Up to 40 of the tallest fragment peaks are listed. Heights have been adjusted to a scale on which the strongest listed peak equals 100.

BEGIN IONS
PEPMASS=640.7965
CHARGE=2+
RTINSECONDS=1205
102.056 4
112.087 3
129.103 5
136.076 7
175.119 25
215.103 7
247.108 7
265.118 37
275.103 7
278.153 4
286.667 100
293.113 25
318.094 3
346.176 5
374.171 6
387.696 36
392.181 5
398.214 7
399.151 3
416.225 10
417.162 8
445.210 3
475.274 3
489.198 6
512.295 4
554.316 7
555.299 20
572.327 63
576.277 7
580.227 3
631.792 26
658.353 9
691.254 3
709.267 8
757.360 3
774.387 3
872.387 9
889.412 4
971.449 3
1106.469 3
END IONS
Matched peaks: [(175.119, "y1"), (475.274, "y4"), (572.327, "y5"), (286.667, "y5²⁺"), (774.387, "y7"), (387.696, "y7²⁺"), (889.412, "y8"), (445.210, "y8²⁺"), (576.277, "y10²⁺"), (293.113, "b2"), (392.181, "b3"), (709.267, "b6"), (1106.469, "b10"), (554.316, "y5-H2O"), (555.299, "y5-NH3"), (278.153, "y5-NH3²⁺"), (757.360, "y7-NH3"), (872.387, "y8-NH3"), (971.449, "y9-NH3"), (275.103, "b2-H2O"), (374.171, "b3-H2O"), (489.198, "b4-H2O"), (691.254, "b6-H2O"), (102.056, "a1"), (265.118, "a2"), (631.792, "prec-H2O²⁺"), (215.103, "int VD"), (318.094, "int DSD"), (398.214, "int PSGR"), (417.162, "int VDSD"), (112.087, "R-NH3 immonium"), (136.076, "Y immonium")]
Proposed peptide: EYVDSDPSGRR
Confidence in the match: confident
Modifications: none
Elemental formula: C52H81N17O21
Calculated mass: 1279.5793 Da
Precursor error: -0.7 ppm
Bonds covered: 7 of 10
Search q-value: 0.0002
From protein: Scinderin like b (scinlb, A0A671XT38)
Observed mass: 1279.578 Da

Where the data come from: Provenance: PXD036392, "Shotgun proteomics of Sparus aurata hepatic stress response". The analysed material came from Sparus aurata. The protease used was trypsin. Measurements were performed with Q Exactive as the instrument.